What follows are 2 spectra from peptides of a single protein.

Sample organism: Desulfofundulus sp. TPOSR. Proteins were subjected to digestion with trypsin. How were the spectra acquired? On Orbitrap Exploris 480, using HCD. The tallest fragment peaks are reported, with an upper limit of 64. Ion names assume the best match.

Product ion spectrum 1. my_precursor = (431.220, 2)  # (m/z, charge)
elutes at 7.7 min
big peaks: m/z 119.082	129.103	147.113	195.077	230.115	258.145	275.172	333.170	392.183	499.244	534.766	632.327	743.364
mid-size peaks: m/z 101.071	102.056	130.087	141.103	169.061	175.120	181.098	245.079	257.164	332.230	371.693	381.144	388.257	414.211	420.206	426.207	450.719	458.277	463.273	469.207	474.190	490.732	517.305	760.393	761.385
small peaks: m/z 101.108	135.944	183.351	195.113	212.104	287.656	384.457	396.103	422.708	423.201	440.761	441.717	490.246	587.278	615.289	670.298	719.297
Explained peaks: 147.113 is y1, 275.172 is y2, 388.257 is y3, 517.305 is y4, 632.327 is y5, 760.393 is y6, 230.115 is b2, 474.190 is b4, 587.278 is b5, 129.103 is y1-H2O, 130.087 is y1-NH3, 257.164 is y2-H2O, 258.145 is y2-NH3, 615.289 is y5-NH3, 743.364 is y6-NH3, 371.693 is y6-H2O++, 212.104 is b2-H2O, 422.708 is p-NH3++, 101.071 is immonium Q, 101.108 is immonium K, 102.056 is immonium E
Call: TQDEIQK 0.99

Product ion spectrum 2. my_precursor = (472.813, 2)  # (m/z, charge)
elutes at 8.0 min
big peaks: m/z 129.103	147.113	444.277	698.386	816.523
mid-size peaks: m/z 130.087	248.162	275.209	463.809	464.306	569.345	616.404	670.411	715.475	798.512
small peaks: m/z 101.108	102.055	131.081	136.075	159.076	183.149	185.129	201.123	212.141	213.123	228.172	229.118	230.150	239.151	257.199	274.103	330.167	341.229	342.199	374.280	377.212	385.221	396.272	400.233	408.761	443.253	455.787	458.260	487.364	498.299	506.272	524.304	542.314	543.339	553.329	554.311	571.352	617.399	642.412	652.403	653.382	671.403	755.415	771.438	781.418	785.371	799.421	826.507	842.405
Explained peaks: 147.113 is y1, 275.209 is y2, 374.280 is y3, 487.364 is y4, 616.404 is y5, 715.475 is y6, 816.523 is y7, 408.761 is y7++, 230.150 is b2, 458.260 is b4, 571.352 is b5, 670.411 is b6, 798.512 is b7, 129.103 is y1-H2O, 130.087 is y1-NH3, 257.199 is y2-H2O, 212.141 is b2-H2O, 213.123 is b2-NH3, 553.329 is b5-H2O, 554.311 is b5-NH3, 652.403 is b6-H2O, 653.382 is b6-NH3, 101.108 is a1, 463.809 is p-H2O++, 464.306 is p-NH3++, 201.123 is internal TV, 228.172 is internal VK, 229.118 is internal VE, 330.167 is internal TVE, 443.253 is internal TVEL, 102.055 is immonium E
Call: KTVELVKK 0.99

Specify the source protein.
Ribosome-recycling factor (frr, A0A1M6B384, Desulfofundulus thermosubterraneus).

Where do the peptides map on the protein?
KTVELVKK (16-23), TQDEIQK (157-163).

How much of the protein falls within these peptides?
The coverage comes to 15 of 186 residues, or 8%.